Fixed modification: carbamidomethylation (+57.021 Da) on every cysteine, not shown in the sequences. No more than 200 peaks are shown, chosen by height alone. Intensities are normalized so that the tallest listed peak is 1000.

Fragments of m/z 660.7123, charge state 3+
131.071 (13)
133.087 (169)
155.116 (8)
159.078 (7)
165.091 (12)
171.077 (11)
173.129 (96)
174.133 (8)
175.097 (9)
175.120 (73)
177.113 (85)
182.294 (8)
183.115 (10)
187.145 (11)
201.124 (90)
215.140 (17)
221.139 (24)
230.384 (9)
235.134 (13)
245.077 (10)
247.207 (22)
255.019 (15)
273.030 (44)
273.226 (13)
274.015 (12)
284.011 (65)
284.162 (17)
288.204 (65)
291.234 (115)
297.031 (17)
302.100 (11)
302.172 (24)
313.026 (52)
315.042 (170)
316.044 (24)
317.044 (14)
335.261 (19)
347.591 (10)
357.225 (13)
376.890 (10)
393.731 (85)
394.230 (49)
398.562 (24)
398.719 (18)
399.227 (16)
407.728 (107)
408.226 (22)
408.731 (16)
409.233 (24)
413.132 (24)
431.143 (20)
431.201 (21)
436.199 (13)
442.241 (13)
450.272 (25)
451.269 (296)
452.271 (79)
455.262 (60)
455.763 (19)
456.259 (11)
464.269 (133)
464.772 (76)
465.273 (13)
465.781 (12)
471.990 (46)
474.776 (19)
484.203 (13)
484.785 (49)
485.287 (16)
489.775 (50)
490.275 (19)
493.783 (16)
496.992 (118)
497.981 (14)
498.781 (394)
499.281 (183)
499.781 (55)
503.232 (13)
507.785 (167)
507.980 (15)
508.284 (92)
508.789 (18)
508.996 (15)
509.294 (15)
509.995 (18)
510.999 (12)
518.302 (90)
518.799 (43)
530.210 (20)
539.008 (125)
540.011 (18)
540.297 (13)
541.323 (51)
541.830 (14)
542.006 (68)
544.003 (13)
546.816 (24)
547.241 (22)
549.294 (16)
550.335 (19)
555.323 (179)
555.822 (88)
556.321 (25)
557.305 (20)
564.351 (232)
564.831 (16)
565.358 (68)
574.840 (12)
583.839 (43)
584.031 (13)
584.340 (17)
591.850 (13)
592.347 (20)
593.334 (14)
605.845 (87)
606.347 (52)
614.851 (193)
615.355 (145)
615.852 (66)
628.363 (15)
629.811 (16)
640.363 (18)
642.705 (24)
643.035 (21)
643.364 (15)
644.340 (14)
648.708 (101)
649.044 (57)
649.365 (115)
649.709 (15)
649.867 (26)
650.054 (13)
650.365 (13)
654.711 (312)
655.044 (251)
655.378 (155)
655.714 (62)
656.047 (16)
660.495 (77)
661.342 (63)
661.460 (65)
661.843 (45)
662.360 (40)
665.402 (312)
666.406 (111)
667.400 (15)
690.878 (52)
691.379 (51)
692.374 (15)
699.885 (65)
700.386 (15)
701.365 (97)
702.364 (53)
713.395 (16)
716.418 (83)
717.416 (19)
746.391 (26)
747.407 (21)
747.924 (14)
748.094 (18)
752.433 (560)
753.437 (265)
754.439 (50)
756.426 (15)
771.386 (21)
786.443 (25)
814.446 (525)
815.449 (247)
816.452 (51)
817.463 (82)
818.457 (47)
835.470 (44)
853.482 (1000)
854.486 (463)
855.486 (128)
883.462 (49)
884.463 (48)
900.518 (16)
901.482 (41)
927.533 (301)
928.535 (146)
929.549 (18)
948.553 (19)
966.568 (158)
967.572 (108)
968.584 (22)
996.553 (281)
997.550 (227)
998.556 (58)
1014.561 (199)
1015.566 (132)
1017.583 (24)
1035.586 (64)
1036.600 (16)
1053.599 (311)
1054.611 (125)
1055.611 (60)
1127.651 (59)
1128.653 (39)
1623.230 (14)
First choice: TVREASGLLSLTSTLYLR (prob. 0.99)
Mods: none; Theoretical neutral mass: 1979.1051 Da; Mass error: +5.0 ppm; Bond coverage: 15 of 17; Protein: Basal cell adhesion molecule (BCAM, P50895); Position in protein: 208-225; Neutral mass: 1979.115 Da; Residues the ladder does not order: T1-V2, E4-A5
Peak identities: internal AS 159.078, a2 173.129, a2+i 174.133, y1 175.120, b2-18 183.115, internal LT-28 187.145, b2 201.124, internal LT 215.140, internal SLT-18 284.162, y2 288.204, internal SLT 302.172, b3 357.225, b8-18(2+) 398.719, b8(2+) 407.728, b8(2+)+i 408.226, b8(2+)+2i 408.731, y3 451.269, y3+i 452.271, b9-18(2+) 455.262, b9-18(2+)+i 455.763, internal VREA 456.259, b9(2+) 464.269, b9(2+)+i 464.772, b9(2+)+2i 465.273, y8-18(2+) 474.776, b10-18(2+) 498.781, b10-18(2+)+i 499.281, b10-18(2+)+2i 499.781, b10(2+) 507.785, b10(2+)+i 508.284, b10(2+)+2i 508.789, b10(2+)+3i 509.294, y9-18(2+) 518.302, y9-18(2+)+i 518.799, b11-18(2+) 555.323, b11-18(2+)+i 555.822, b11-18(2+)+2i 556.321, b5 557.305, y4 564.351, y4+i 565.358, y10-18(2+) 574.840, b12-18(2+) 605.845, b12-18(2+)+i 606.347, b12(2+) 614.851, b12(2+)+i 615.355, b12(2+)+2i 615.852, b6 644.340, b13-18(2+) 649.365, b13-18(2+)+i 649.867, b13-18(2+)+2i 650.365, precursor-18(3+) 654.711, precursor-18(3+)+i 655.044, precursor-18(3+)+2i 655.378, precursor-18(3+)+3i 655.714, y5 665.402, y5+i 666.406, b14-18(2+) 699.885, b14-18(2+)+i 700.386, b7 701.365, b7+i 702.364, y6 752.433, y6+i 753.437, y6+2i 754.439, b15-18(2+) 756.426, b8 814.446, b8+i 815.449, b8+2i 816.452, y7-18 835.470, y7 853.482, y7+i 854.486, y7+2i 855.486, b9 927.533, b9+i 928.535, y8-18 948.553, y8 966.568, y8+i 967.572, b10-18 996.553, b10-18+i 997.550, b10-18+2i 998.556, b10 1014.561, b10+i 1015.566, y9-18 1035.586, y9 1053.599, y9+i 1054.611, y9+2i 1055.611, b11 1127.651, b11+i 1128.653

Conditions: The sample was prepared from Homo sapiens. Protein cleavage by trypsin. For these spectra the fragmentation method was HCD.